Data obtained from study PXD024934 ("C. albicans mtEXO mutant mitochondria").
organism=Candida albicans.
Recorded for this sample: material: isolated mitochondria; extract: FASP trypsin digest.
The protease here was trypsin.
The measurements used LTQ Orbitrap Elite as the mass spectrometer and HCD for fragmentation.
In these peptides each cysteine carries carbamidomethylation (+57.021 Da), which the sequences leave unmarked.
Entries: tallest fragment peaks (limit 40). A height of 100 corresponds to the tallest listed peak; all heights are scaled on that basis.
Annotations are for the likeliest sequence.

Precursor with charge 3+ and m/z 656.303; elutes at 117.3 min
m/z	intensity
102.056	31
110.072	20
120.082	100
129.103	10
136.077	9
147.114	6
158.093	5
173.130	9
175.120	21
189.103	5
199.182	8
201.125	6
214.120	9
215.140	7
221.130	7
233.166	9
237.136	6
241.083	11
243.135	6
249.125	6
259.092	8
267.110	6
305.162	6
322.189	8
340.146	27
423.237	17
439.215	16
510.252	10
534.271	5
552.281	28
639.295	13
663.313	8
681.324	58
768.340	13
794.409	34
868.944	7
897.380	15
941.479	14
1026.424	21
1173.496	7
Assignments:
y1 +R 175.120
y2 +F 322.189
y3 +T 423.237
y4 +E 552.281
y5 +E 681.324
y6 +L 794.409
y7 +F 941.479
b3 +AMH 340.146
b4 +V 439.215
b5 +A 510.252
b6 +E 639.295
b7 +E 768.340
b8 +E 897.380
b9 +E 1026.424
b10 +F 1173.496
y1-NH3 158.093
y2-NH3 305.162
y4-H2O 534.271
y5-H2O 663.313
int LE-CO 215.140
int TF-CO 221.130
int HV 237.136
int EE-H2O 241.083
int LE 243.135
int TF 249.125
int EE 259.092
Imm-E 102.056
Imm-H 110.072
Imm-F 120.082
Peptide call: AMHVAEEEEFLEETFR
ID confidence: very high
Competing matches: n/a
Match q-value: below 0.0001; From protein: 2-oxoglutarate dehydrogenase, mitochondrial (KGD1, A0A1D8PJ26); Residues: 980-995; Order not fixed by the main ion series: A1-H3